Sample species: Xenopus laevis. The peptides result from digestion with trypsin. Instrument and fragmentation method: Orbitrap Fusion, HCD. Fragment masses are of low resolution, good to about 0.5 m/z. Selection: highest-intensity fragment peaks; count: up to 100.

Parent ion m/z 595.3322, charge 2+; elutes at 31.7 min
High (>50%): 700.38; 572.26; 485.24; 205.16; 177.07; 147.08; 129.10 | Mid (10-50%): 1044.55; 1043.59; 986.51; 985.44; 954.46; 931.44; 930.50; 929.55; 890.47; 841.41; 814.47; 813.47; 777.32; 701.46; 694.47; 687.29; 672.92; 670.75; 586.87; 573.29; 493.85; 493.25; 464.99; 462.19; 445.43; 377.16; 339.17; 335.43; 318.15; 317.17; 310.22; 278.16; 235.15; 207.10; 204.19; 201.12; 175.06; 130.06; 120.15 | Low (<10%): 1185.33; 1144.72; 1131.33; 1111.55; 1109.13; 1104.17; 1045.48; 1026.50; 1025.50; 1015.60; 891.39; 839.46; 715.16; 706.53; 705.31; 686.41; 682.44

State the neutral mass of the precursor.
Take the m/z, subtract 1.00728, multiply what remains by 2, and you get 1188.650 Da.

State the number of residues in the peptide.
Its length is 12 residues.

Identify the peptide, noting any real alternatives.
GFGDLKSPAGLK (99%)

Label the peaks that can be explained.
120.15 [imm F] | 129.10 [y1-18] | 147.08 [y1] | 177.07 [a2] | 205.16 [b2] | 317.17 [y3] | 377.16 [b4] | 462.19 [a5] | 464.99 [y9^2] | 485.24 [y5] | 493.25 [y10^2] | 572.26 [y6] | 573.29 [y6 iso1] | 682.44 [y7-18] | 687.29 [b7-18] | 700.38 [y7] | 701.46 [y7 iso1] | 705.31 [b7] | 813.47 [y8] | 814.47 [y8 iso1] | 930.50 [b10] | 985.44 [y10] | 1015.60 [a11] | 1025.50 [b11-18] | 1043.59 [b11]

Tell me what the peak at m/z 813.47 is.
m/z 813.47: y8, the last 8 residues (LKSPAGLK), charge 1+.

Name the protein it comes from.
Elongation factor 1-beta (eef1b, P30151), residues 2 to 13; number of other genes with the same peptide: 2.

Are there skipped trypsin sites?
The number of missed sites is 1: after K6.

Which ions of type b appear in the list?
b2, b4, b7, b10 and b11.